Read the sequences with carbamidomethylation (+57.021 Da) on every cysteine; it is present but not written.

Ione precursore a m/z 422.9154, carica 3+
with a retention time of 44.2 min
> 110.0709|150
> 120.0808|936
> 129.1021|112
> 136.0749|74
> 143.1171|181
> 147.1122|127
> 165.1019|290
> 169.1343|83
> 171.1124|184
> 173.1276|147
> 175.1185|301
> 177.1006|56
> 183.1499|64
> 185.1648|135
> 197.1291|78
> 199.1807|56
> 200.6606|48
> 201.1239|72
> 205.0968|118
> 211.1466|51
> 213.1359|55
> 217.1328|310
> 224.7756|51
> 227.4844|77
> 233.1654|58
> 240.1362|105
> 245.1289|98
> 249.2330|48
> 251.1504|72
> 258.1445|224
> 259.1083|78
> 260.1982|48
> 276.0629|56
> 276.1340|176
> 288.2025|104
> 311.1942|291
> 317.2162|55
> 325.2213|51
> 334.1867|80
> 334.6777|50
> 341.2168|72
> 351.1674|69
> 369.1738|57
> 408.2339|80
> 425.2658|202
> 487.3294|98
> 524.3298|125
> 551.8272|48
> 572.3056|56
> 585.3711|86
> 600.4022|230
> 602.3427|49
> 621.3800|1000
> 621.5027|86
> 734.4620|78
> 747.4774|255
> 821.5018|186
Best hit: FQGLSLPVHLR
Estimated confidence: 99%
Other contenders: none in contention
Mods: none; Elemental formula: C59H95N17O14; Precursor error: -0.1 ppm; Cleavages seen: 8 of 10; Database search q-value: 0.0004; From protein: Large ribosomal subunit protein mL39 (MRPL39, A0A3Q1M488); Measured neutral mass: 1265.724 Da; Residues whose order the peaks leave open: F1-Q2, G3-L4
Peak labels:
H immonium	110.0709
F immonium	120.0808
internal-GL-CO	143.1171
internal-PV-CO	169.1343
internal-GL	171.1124
internal-LS-CO	173.1276
y_1	175.1185
internal-PV	197.1291
internal-LS	201.1239
y_3²⁺	213.1359
internal-GLS-H2O	240.1362
internal-HL	251.1504
internal-GLS	258.1445
b_2-NH3	259.1083
b_2	276.1340
y_2	288.2025
y_5²⁺	311.1942
internal-PVH	334.1867
y_3-NH3	408.2339
y_3	425.2658
y_4	524.3298
y_10-NH3²⁺	551.8272
y_5	621.3800
y_6	734.4620
y_7	821.5018

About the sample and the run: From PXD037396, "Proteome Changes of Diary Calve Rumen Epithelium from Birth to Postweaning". The specimen is from Bos taurus. Cleavage enzyme: trypsin. The peptide ions were fragmented by HCD; the mass spectrometer was Q Exactive HF.